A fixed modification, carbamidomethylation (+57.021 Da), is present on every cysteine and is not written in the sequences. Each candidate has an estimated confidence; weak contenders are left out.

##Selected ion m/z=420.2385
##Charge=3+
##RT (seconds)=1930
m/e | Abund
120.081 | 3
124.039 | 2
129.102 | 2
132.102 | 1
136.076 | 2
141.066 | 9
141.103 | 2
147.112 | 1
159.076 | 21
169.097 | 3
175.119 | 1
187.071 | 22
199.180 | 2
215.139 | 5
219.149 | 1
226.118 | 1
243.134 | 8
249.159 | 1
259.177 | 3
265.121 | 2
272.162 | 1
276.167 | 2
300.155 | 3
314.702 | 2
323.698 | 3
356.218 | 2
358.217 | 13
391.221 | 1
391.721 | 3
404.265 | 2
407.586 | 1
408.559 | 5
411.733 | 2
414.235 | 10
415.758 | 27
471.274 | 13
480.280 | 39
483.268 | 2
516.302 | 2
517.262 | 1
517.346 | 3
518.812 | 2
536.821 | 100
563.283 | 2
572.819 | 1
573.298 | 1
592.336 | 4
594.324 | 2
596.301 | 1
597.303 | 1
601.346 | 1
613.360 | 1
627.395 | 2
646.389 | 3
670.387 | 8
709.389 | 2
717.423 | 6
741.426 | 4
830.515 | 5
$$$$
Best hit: GELELAELKTR
Reliability: secure, 99%
PTMs: none
Precursor error: +0.6 ppm
Share of listed intensity explained: 79%
Precursor neutral mass: 1257.694 Da
Residues the ladder does not order: none
Fragment matches: 159.076 (a2), 175.119 (y1), 187.071 (b2), 215.139 (int EL-CO), 243.134 (int EL), 259.177 (y4²⁺), 272.162 (a3), 276.167 (y2), 300.155 (b3), 323.698 (y5²⁺), 356.218 (int LEL), 358.217 (y9³⁺), 404.265 (y3), 414.235 (prec-H2O³⁺), 415.758 (y7²⁺), 471.274 (y8-H2O²⁺), 480.280 (y8²⁺), 483.268 (b9-H2O²⁺), 517.346 (y4), 536.821 (y9²⁺), 592.336 (y10-H2O²⁺), 601.346 (y10²⁺), 646.389 (y5), 717.423 (y6), 830.515 (y7)

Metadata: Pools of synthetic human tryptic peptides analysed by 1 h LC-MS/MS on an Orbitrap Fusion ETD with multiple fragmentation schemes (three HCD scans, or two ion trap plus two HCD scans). Recorded for this sample: run type: standard. The technique used to fragment the peptides was HCD. The peptides are synthetic standards.